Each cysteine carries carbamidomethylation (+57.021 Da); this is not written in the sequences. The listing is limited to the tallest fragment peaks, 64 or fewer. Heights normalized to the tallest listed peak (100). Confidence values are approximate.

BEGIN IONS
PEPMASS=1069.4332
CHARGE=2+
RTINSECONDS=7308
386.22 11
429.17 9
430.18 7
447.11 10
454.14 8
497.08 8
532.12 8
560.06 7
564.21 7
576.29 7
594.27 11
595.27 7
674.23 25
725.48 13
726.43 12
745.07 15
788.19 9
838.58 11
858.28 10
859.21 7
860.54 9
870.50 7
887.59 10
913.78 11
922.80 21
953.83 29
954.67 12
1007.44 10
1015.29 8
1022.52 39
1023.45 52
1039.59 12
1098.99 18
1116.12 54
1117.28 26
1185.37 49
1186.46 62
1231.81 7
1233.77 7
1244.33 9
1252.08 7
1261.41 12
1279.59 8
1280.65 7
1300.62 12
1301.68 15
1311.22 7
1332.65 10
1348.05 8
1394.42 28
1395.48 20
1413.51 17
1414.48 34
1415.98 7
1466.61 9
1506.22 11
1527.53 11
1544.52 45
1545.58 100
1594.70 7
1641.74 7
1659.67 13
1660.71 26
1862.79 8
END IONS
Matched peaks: [(594.27, "y5"), (838.58, "y7"), (1116.12, "y9"), (1279.59, "y10"), (1394.42, "y11"), (1022.52, "b8"), (1185.37, "b9"), (1300.62, "b10"), (1413.51, "b11"), (1544.52, "b12"), (1659.67, "b13"), (576.29, "y5-18"), (1261.41, "y10-18"), (1527.53, "b12-17"), (1641.74, "b13-18"), (1117.28, "y9 13C"), (1280.65, "y10 13C")]
Best candidate: FYQAYADYYDLMDTTEE (prob. 0.99)
Formula: C97H128N18O35S
Mass error: +0.4 ppm

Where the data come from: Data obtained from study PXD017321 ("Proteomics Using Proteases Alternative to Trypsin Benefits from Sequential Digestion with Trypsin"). Origin (species): Schizosaccharomyces pombe OY26. The sample: strain: oy26; material: whole cell lysate; extract: in-gel digest with GluC. Enzyme: Glu-C. Spectra were acquired by CID fragmentation; the instrument was LTQ Orbitrap Elite. Low-resolution MS/MS; allow 0.5 m/z on fragment masses.